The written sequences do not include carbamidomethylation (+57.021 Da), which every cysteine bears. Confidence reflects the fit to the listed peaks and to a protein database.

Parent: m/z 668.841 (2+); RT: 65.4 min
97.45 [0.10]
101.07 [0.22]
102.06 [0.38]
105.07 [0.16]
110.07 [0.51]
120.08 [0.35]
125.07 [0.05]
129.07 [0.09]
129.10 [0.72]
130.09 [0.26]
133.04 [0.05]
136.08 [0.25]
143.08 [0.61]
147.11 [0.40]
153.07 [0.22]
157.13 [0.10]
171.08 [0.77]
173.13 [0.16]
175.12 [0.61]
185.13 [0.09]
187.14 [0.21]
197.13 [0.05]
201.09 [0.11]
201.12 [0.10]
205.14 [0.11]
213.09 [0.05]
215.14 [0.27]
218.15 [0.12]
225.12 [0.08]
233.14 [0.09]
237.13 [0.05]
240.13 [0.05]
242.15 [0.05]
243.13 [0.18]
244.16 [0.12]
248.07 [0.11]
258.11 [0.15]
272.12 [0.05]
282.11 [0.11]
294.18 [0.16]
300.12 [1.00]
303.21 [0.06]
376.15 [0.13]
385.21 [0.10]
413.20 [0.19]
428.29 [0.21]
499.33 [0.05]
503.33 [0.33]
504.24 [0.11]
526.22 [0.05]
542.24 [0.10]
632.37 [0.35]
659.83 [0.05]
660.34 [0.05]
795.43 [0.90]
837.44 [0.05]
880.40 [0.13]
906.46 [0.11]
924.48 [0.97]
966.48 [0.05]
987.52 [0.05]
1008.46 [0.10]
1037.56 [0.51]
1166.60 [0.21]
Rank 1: [Acetyl]-GAELEYESLKR
How sure: favoured, 80%
Could also be: other (outside chance, 20%)
Neutral mass: 1335.667 Da
Peak labels: 300.12: b3+, 924.48: y7+, 795.43: y6+, 171.08: b2+, 143.08: a2+, 175.12: y1+, 1037.56: y8+, 102.06: imm. E, 632.37: y5+, 503.33: y4+, 215.14: int. EL-CO, 136.08: imm. Y, 153.07: b2-H2O+, 1166.60: y9+, 413.20: b4+, 243.13: int. EL, 173.13: int. SL-CO, 201.09: int. AE, 282.11: b3-H2O+, 906.46: y7-H2O+, 542.24: b5+, 385.21: a4+, 201.12: int. SL, 225.12: int. EL-H2O, 303.21: y2+, 660.34: precursor-H2O++ iso1, 659.83: precursor-H2O++, 272.12: a3+

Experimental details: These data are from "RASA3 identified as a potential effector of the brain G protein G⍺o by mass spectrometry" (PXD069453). The sample was obtained from Mus musculus. The sample: material: whole brain lysate immunoprecipitate; treatment: control IgG IP; extract: gel plug in-gel tryptic digest. Proteins were digested with trypsin. The instrument in this experiment was Q Exactive Plus.